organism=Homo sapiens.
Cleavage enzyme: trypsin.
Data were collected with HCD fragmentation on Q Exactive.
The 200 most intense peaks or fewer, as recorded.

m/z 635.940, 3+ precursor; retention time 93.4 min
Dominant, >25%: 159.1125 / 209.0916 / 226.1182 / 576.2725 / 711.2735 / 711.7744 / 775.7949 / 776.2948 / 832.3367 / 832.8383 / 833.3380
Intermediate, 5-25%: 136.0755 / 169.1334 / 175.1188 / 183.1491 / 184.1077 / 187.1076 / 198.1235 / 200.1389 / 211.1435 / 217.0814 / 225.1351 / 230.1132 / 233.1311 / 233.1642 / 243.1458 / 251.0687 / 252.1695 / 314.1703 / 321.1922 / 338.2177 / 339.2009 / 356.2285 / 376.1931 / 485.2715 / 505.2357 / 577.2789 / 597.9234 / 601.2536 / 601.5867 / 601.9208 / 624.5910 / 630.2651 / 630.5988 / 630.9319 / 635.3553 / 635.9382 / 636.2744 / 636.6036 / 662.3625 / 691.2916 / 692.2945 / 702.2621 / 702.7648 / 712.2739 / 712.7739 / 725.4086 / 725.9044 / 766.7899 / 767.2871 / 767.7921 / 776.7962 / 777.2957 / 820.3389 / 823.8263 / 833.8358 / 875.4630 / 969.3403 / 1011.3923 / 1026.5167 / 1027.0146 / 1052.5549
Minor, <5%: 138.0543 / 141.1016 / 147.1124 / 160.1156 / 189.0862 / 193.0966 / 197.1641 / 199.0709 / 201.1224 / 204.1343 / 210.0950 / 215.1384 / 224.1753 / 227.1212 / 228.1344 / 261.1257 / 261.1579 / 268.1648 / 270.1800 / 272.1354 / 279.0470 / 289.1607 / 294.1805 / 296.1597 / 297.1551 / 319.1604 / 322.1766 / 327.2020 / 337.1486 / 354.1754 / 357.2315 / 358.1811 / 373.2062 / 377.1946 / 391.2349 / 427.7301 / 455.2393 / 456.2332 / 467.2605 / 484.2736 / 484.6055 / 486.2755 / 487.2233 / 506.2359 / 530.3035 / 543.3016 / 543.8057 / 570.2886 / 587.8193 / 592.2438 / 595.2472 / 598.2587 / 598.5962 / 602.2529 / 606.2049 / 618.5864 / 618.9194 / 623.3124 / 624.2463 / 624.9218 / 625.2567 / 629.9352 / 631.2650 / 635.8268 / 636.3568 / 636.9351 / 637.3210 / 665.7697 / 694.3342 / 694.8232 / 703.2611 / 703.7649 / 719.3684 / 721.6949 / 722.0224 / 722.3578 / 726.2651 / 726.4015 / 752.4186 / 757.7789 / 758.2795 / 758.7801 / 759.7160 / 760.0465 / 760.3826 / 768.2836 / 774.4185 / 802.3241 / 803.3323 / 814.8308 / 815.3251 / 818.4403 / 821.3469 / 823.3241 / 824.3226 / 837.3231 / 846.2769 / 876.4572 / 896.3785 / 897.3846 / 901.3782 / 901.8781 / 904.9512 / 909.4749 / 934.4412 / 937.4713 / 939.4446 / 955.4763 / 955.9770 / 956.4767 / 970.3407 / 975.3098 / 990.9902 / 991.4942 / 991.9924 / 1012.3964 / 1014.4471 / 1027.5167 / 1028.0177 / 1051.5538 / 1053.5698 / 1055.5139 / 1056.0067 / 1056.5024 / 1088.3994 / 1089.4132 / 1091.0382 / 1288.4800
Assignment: no confident match
Measured neutral mass: 1904.798 Da